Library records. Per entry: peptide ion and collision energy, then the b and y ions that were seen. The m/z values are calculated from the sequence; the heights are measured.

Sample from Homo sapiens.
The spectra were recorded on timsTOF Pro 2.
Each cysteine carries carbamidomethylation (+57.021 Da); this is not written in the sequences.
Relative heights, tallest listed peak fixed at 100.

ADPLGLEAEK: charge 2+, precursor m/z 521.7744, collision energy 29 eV
276.155   24.5 "y2"
347.193   2.8 "y3"
397.208   10.0 "b4"
476.235   7.2 "y4"
567.314   9.8 "b6"
589.319   9.3 "y5"
646.341   100.0 "y6"
759.425   69.2 "y7"
767.393   6.3 "b8"
856.477   44.9 "y8"
896.436   8.9 "b9"
971.504   6.7 "y9"

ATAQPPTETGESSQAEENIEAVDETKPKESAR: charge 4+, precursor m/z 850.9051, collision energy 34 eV
333.188   60.7 "y3"
344.193   100.0 "y6++"
372.188   81.2 "b4"
469.241   32.2 "b5"
523.285   49.1 "y9++"
665.852   79.4 "y12++"
667.341   41.1 "b7"
730.373   54.4 "y13++"
786.915   38.4 "y14++"
796.384   43.8 "b8"
815.473   29.5 "y7"
843.936   71.4 "y15++"
897.431   40.2 "b9"
908.458   76.8 "y16++"
916.521   50.9 "y8"
972.979   55.4 "y17++"
1008.498   54.4 "y18++"
1072.527   46.4 "y19++"
1083.495   51.8 "b11"
1116.043   66.1 "y20++"
1159.559   61.6 "y21++"
1257.559   20.5 "b13"
1259.659   32.2 "y11"
1456.655   19.6 "b15"

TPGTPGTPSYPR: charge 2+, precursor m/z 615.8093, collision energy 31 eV
256.129   8.3 "b3"
272.172   6.6 "y2"
357.177   28.9 "b4"
435.235   1.8 "y3"
454.230   2.4 "b5"
511.251   5.3 "b6"
522.267   5.1 "y4"
612.299   3.1 "b7"
619.320   22.6 "y5"
709.352   2.2 "b8"
720.367   6.3 "y6"
777.389   12.3 "y7"
796.384   3.1 "b9"
874.442   100.0 "y8"
959.447   2.0 "b10"
975.489   4.2 "y9"
1032.511   14.1 "y10"
1056.500   1.3 "b11"
1129.564   1.3 "y11"

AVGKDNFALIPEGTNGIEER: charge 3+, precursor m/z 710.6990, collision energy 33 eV
228.134   7.3 "b3"
304.162   5.5 "y2"
356.229   3.6 "b4"
366.687   17.9 "b7++"
402.206   10.4 "b8++"
433.204   5.1 "y3"
438.215   10.3 "y8++"
458.748   13.2 "b9++"
471.256   10.7 "b5"
502.736   8.6 "y9++"
515.290   12.6 "b10++"
546.288   7.5 "y4"
551.262   100.0 "y10++"
585.299   6.9 "b6"
603.310   11.1 "y5"
607.804   9.9 "y11++"
664.346   8.3 "y12++"
717.353   13.1 "y6"
732.367   11.3 "b7"
792.904   6.2 "b16++"
803.405   32.7 "b8"
818.400   6.7 "y7"
875.422   14.8 "y8"
887.934   2.8 "y16++"
916.489   54.1 "b9"
1004.464   19.3 "y9"
1029.573   35.0 "b10"
1101.517   58.3 "y10"
1214.601   6.2 "y11"
1327.685   9.2 "y12"

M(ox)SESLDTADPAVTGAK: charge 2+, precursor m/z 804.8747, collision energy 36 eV
235.075   59.5 "b2"
275.171   23.7 "y3"
364.117   39.9 "b3"
376.219   100.0 "y4"
451.149   45.7 "b4"
475.287   41.6 "y5"
564.233   48.6 "b5"
643.377   34.7 "y7"
679.260   50.3 "b6"
758.404   29.5 "y8"
780.308   27.7 "b7"
829.441   53.8 "y9"
851.345   21.4 "b8"
930.489   19.1 "y10"
966.372   28.3 "b9"
1045.516   28.3 "y11"
1134.462   19.1 "b11"
1158.600   7.5 "y12"
1233.530   14.5 "b12"
1245.632   34.7 "y13"
1374.675   15.0 "y14"
1461.707   34.7 "y15"

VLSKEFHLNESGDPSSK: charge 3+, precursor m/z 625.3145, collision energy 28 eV
234.145   11.9 "y2"
321.177   24.5 "y3"
418.230   100.0 "y4"
421.232   11.6 "b7++"
428.287   8.9 "b4"
477.774   23.3 "b8++"
533.257   11.1 "y5"
534.795   10.2 "b9++"
557.329   11.9 "b5"
585.773   40.8 "y11++"
590.278   6.4 "y6"
599.317   8.9 "b10++"
642.833   11.4 "b11++"
659.307   7.4 "y12++"
677.310   15.6 "y7"
704.398   13.1 "b6"
723.828   19.8 "y13++"
728.857   54.2 "b13++"
787.876   16.3 "y14++"
806.353   7.9 "y8"
831.392   37.9 "y15++"
841.457   8.9 "b7"
864.415   5.7 "b16++"
887.934   14.1 "y16++"
920.396   3.2 "y9"
1033.480   10.6 "y10"

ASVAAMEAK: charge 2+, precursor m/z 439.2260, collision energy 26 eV
218.150   18.4 "y2"
329.182   10.4 "b4"
347.193   10.6 "y3"
400.219   12.5 "b5"
478.233   12.1 "y4"
549.270   52.4 "y5"
620.307   100.0 "y6"
660.302   7.4 "b7"
719.376   24.2 "y7"
806.408   6.1 "y8"

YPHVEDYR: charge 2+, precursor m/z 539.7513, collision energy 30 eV
338.182   100.0 "y2"
398.182   15.6 "b3"
453.209   14.4 "y3"
497.251   18.4 "b4"
582.252   22.8 "y4"
681.320   23.8 "y5"
741.320   25.6 "b6"
818.379   65.3 "y6"
904.384   14.7 "b7"
915.432   28.4 "y7"